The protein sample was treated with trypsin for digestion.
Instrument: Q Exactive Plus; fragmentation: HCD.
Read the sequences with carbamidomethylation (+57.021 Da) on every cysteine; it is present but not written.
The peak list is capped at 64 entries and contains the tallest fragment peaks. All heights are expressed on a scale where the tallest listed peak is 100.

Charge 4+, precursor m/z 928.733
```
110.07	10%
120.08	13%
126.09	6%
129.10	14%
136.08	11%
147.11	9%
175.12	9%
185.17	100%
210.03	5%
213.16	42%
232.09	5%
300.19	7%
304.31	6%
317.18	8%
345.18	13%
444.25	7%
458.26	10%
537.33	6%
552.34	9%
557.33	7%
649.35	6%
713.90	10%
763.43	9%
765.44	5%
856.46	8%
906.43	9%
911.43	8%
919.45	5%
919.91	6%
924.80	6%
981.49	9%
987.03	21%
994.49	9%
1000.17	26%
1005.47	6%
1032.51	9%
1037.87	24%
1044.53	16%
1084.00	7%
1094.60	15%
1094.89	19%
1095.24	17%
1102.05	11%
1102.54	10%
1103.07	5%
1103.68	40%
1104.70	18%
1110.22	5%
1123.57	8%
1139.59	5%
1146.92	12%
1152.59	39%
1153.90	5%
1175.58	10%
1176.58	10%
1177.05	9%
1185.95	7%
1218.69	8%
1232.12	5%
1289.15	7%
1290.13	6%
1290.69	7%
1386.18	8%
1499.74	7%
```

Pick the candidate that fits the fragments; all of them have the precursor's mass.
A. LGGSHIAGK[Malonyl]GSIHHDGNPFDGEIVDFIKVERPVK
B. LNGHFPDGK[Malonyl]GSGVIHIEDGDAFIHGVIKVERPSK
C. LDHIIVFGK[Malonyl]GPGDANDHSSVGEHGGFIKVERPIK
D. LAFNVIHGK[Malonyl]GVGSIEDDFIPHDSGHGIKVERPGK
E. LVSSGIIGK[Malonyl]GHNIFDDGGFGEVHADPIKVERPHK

LVSSGIIGK[Malonyl]GHNIFDDGGFGEVHADPIKVERPHK, option E. Matched b and y ions: 2 for A, 5 for B, 2 for C, 3 for D and 20 for E.

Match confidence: very high, 99%
Peak labels:
m/z 110.07: imm. H
m/z 120.08: imm. F
m/z 129.10: y1-H2O
m/z 147.11: y1
m/z 185.17: a2
m/z 213.16: b2
m/z 232.09: SSG internal
m/z 300.19: b3
m/z 345.18: SSGI internal
m/z 444.25: b5
m/z 537.33: y4
m/z 552.34: y9^2
m/z 557.33: b6
m/z 649.35: y5-NH3
m/z 713.90: y12^2
m/z 763.43: y13^2
m/z 765.44: y6
m/z 856.46: y15^2
m/z 987.03: y18^2
m/z 1044.53: y19^2
m/z 1102.05: y20^2
m/z 1102.54: y20^2+i
m/z 1103.68: y9
m/z 1104.70: y9+i
m/z 1175.58: y21^2
m/z 1218.69: y10
m/z 1232.12: y22^2
m/z 1289.15: y23^2
m/z 1386.18: y25^2